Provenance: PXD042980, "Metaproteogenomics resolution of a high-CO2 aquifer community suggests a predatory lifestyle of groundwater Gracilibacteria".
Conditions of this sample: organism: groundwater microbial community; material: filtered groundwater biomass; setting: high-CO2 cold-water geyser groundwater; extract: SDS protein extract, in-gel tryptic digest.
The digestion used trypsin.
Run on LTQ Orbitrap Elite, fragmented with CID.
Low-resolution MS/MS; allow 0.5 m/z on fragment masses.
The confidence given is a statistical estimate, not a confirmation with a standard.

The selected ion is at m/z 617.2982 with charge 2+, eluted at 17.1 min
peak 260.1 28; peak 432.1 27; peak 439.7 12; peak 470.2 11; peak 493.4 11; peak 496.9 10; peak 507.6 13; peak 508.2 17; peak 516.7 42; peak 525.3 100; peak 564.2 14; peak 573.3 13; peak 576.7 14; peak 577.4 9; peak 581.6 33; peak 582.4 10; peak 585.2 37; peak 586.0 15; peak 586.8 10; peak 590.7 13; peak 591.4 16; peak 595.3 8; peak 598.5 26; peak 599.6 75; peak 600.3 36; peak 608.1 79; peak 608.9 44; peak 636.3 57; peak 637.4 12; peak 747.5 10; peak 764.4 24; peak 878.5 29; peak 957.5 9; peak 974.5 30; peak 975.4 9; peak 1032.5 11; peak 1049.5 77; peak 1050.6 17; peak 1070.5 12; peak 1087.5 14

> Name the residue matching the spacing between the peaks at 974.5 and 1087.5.
Here the gap is 113.0, a match for leucine or isoleucine (L/I) with its residue mass of 113.1.

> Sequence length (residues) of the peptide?
12 residues.

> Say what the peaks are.
y2 = 260.1 | y4 = 432.1 | y6 = 636.3 | y7 = 764.4 | y8 = 878.5 | y8²⁺ = 439.7 | y9²⁺ = 496.9 | y10 = 1049.5 | y10²⁺ = 525.3 | b5 = 470.2 | b10 = 974.5 | b11 = 1087.5 | b11-NH3 = 1070.5 | precursor-H2O²⁺ = 608.1 | y6 iso1 = 637.4 | y10 iso1 = 1050.6

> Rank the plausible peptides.
AIGNNQGM(ox)GDIK [very strong]

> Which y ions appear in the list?
y2, y4, y6, y7, y8, y9 and y10.

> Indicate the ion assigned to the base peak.
m/z: 525.3 | Ion: y10²⁺ | Description: the last 10 residues (GNNQGMGDIK), charge 2+

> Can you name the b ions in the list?
b5, b10 and b11.

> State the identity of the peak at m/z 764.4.
m/z 764.4: y7, the last 7 residues (QGMGDIK), charge 1+.